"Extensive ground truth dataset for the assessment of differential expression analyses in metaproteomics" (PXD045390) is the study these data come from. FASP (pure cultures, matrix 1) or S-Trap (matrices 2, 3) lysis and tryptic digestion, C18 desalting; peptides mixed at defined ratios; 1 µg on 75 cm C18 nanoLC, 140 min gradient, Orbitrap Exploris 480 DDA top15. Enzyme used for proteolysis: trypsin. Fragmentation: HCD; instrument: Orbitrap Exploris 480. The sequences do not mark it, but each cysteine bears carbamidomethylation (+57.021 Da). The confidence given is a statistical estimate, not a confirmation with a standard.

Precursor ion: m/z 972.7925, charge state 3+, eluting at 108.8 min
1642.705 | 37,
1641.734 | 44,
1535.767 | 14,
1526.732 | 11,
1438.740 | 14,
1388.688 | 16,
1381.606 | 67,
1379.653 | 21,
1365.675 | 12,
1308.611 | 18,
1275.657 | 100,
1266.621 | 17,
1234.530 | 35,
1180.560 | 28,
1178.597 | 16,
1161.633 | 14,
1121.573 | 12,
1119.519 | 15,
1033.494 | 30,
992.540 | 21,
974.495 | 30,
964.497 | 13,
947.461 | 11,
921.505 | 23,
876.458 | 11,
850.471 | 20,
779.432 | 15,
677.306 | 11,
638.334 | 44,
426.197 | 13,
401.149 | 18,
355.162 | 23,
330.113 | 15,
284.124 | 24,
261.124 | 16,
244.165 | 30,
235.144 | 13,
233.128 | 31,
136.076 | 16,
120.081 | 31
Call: VYDGDRQLGDDFPYPGEAAAYATSLPK, probability 99%
Modified residues: none; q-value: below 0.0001; Observed mass: 2915.356 Da; Order not shown by the fragments: V1-L8, G9-D10, Y21-L25, P26-K27
What each peak is:
- y13, 1275.657
- b12, 1381.606
- b14, 1641.734
- y13++, 638.334
- b11, 1234.530
- immonium F, 120.081
- internal PY-CO, 233.128
- y2, 244.165
- y20-NH3++, 1033.494
- internal PGE, 284.124
- internal PGEA, 355.162
- y9, 921.505
- y10, 992.540
- y8, 850.471
- immonium Y, 136.076
- internal PY, 261.124
- y12, 1178.597
- y7, 779.432
- b10, 1119.519
- y15, 1535.767
- y14, 1438.740
- internal PGEAA, 426.197
- a2, 235.144
- y11, 1121.573
- b8, 947.461